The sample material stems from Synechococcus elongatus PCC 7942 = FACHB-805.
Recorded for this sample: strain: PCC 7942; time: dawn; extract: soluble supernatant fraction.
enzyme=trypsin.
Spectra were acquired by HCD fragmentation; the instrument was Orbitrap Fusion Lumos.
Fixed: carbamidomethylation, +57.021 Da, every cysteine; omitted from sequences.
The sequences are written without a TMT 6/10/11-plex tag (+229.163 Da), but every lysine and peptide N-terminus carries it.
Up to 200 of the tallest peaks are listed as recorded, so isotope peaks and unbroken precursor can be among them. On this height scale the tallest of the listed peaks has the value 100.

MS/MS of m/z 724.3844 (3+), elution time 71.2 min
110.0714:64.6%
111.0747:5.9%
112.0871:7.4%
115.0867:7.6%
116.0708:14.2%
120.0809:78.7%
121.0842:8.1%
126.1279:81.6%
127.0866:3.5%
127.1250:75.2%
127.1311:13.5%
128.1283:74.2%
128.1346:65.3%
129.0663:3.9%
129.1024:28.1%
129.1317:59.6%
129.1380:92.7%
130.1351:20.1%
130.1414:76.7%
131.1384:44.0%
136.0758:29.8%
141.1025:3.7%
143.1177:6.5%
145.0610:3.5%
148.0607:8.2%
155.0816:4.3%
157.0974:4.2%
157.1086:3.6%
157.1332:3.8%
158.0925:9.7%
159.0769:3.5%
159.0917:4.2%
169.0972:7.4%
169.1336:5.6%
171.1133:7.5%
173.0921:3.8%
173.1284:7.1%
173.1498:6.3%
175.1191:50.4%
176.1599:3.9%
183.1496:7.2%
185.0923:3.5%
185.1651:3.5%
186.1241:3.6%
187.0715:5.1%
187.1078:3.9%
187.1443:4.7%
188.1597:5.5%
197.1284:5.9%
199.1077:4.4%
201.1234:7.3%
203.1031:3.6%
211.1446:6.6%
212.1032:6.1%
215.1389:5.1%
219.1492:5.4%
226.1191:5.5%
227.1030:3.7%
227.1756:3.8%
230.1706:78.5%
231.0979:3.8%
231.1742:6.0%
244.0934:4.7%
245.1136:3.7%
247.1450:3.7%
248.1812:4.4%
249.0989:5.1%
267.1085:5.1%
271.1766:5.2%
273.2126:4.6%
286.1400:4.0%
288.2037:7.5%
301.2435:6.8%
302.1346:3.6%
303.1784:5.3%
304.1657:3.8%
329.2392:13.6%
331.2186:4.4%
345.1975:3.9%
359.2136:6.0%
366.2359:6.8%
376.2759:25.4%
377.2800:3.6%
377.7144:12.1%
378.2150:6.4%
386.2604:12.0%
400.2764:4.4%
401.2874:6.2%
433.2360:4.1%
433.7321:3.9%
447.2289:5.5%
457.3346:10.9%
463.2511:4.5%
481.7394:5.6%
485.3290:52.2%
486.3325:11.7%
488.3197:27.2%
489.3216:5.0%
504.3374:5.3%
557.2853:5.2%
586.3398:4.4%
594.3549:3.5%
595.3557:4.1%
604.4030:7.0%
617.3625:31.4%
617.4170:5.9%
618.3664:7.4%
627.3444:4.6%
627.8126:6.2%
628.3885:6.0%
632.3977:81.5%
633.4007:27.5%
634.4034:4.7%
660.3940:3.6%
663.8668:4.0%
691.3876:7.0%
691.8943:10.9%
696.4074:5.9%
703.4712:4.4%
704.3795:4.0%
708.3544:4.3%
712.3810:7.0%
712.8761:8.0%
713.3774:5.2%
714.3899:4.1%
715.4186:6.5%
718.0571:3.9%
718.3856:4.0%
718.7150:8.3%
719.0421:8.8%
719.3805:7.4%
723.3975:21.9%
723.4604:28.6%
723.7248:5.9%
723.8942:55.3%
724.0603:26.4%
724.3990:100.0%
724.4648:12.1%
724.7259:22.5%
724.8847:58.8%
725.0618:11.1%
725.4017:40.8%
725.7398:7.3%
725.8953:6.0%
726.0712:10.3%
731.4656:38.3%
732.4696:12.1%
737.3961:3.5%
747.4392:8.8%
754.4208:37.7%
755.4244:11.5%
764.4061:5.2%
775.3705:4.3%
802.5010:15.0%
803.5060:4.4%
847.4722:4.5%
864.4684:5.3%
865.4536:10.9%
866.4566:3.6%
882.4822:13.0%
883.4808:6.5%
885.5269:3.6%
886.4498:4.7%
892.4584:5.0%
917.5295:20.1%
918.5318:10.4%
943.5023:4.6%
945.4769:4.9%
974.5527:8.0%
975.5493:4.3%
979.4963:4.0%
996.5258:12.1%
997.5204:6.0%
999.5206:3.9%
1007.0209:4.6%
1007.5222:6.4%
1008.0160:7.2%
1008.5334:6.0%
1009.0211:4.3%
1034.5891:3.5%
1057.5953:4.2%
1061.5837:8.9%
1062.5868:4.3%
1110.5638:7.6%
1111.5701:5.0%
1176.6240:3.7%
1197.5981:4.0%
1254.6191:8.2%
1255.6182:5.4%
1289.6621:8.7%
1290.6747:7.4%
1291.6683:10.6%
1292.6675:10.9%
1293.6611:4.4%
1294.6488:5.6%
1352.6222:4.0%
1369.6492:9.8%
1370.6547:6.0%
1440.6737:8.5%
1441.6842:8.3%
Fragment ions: 175.12 [y_1 +R]; 288.20 [y_2 +L]; 401.29 [y_3 +L]; 488.32 [y_4 +S]; 617.36 [y_5 +E]; 754.42 [y_6 +H]; 377.71 [y_6++]; 882.48 [y_7 +Q]; 996.53 [y_8 +N]; 1110.56 [y_9 +N]; 1197.60 [y_10 +S]; 1254.62 [y_11 +G]; 627.81 [y_11++]; 1369.65 [y_12 +D]; 1440.67 [y_13 +A]; 329.24 [b_1 +V]; 386.26 [b_2 +G]; 485.33 [b_3 +V]; 632.40 [b_4 +F]; 731.47 [b_5 +V]; 802.50 [b_6 +A]; 917.53 [b_7 +D]; 974.55 [b_8 +G]; 1061.58 [b_9 +S]; 1289.66 [b_11 +NN]; 157.11 [y_1-H2O]; 158.09 [y_1-NH3]; 271.18 [y_2-NH3]; 737.40 [y_6-NH3]; 864.47 [y_7-H2O]; 865.45 [y_7-NH3]; 979.50 [y_8-NH3]; 1352.62 [y_12-NH3]; 301.24 [a_1]; 457.33 [a_3]; 604.40 [a_4]; 703.47 [a_5]; 718.72 [prec-NH3+++]; 129.10 [internal GV-CO]; 143.12 [internal VA-CO]; 145.06 [internal GS]; 157.10 [internal GV]; 159.08 [internal AD-CO]; 171.11 [internal VA]; 173.13 [internal SL-CO]; 187.07 [internal AD]; 201.12 [internal SL]; 219.15 [internal VF-CO]; 227.18 [internal LL]; 244.09 [internal ADG]; 247.15 [internal VF]; 249.10 [internal HE-H2O]; 267.11 [internal HE]; 286.14 [internal VAD]; 304.17 [internal GVF]; 110.07 [Imm-H]; 112.09 [Imm-R-NH3]; 120.08 [Imm-F]; 230.17 [whole tag]; 126.13 [tag reporter]; 127.13 [tag reporter]; 127.13 [tag reporter]; 128.13 [tag reporter]; 128.13 [tag reporter]; 129.13 [tag reporter]; 129.14 [tag reporter]; 130.14 [tag reporter]; 130.14 [tag reporter]; 131.14 [tag reporter]; 111.07 [Imm-H isotope]; 121.08 [Imm-F isotope]; 231.17 [whole tag isotope]; 378.22 [y_6++ isotope]; 486.33 [b_3 isotope]; 489.32 [y_4 isotope]; 618.37 [y_5 isotope]; 633.40 [b_4 isotope]; 634.40 [b_4 2nd isotope]; 719.04 [prec-NH3+++ isotope]; 719.38 [prec-NH3+++ 2nd isotope]; 732.47 [b_5 isotope]; 755.42 [y_6 isotope]; 803.51 [b_6 isotope]; 866.46 [y_7-NH3 isotope]; 883.48 [y_7 isotope]; 918.53 [b_7 isotope]; 975.55 [b_8 isotope]; 997.52 [y_8 isotope]; 1062.59 [b_9 isotope]; 1111.57 [y_9 isotope]; 1255.62 [y_11 isotope]; 1290.67 [b_11 isotope]; 1291.67 [b_11 2nd isotope]; 1292.67 [b_11 3rd isotope]; 1370.65 [y_12 isotope]; 1441.68 [y_13 isotope]
Top candidate: VGVFVADGSNNQHESLLR
Estimated confidence: 0.99
Mods: only the fixed ones
Chemical formula: C91[13C]4H152N27[15N]O30
Precursor error: -0.9 ppm
Explained intensity: 66%
Bonds covered: 17 of 17
Neutral mass: 2170.131 Da
Stretches of unproven order: none